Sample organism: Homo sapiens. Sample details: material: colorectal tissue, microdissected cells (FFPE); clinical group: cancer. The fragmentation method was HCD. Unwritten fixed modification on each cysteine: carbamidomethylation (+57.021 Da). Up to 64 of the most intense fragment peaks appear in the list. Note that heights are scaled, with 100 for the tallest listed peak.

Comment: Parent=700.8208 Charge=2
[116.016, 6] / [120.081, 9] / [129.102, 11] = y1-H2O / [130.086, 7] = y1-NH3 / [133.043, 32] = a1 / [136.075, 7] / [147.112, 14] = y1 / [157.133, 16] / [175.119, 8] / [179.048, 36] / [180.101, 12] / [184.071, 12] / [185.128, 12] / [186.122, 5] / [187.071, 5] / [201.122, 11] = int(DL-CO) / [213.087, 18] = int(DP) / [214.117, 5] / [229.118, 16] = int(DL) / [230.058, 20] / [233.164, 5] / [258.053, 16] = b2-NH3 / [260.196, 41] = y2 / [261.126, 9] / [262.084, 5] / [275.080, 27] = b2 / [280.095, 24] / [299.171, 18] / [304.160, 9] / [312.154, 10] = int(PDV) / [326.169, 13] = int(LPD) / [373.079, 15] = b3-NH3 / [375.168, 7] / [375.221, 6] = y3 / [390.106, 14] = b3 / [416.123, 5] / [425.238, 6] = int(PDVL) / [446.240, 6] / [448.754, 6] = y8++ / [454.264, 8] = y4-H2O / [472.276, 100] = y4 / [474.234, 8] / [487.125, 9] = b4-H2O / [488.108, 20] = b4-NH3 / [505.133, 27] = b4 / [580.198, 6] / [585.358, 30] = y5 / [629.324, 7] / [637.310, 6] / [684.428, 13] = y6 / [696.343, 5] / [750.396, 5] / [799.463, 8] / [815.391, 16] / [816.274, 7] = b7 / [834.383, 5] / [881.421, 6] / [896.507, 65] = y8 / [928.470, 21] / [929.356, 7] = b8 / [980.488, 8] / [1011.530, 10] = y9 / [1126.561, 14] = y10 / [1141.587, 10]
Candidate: CNDDPDVLPDLK
Reliability: 99%
Close rivals: none found
Mods: only the fixed ones | Molecular formula: C58H93N15O23S | Calculated monoisotopic mass: 1399.6289 Da | Backbone bonds with an ion: 9 of 11 | Protein match: 2-oxoglutarate dehydrogenase complex component E1 (OGDH, Q02218) | Residues: 802-813 | Observed mass: 1399.627 Da | Stretches of unproven order: C1-N2, P5-D6